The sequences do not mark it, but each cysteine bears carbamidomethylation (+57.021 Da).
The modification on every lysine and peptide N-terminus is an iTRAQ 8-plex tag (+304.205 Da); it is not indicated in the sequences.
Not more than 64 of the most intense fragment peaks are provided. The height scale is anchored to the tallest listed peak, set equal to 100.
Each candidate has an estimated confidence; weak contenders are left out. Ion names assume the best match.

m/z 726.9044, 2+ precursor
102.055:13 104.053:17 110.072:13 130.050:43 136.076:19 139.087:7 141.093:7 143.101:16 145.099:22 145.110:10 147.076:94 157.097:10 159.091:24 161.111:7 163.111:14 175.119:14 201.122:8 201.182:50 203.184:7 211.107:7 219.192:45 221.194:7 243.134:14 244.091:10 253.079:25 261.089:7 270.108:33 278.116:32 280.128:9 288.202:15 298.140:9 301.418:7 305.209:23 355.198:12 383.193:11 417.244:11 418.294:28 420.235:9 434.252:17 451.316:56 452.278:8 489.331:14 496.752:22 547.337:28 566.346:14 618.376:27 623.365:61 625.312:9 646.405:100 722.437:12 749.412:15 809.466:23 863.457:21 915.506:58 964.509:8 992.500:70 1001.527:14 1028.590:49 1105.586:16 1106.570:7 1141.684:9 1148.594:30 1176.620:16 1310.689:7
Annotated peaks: 175.119 y1, 288.202 y2, 417.244 y3, 1001.527 y9, 452.278 b1, 102.055 E immonium
Best hit: FGVALEDELR
Probability correct: 0.45
Close rivals: none in contention

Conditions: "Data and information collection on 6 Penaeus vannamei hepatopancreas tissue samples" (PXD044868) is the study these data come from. The sample material stems from Penaeus vannamei. Conditions of this sample: material: hepatopancreas; treatment: white spot syndrome virus infection; time: 12 h post infection. Digestion: trypsin. Mass spectrometer used: Q Exactive HF.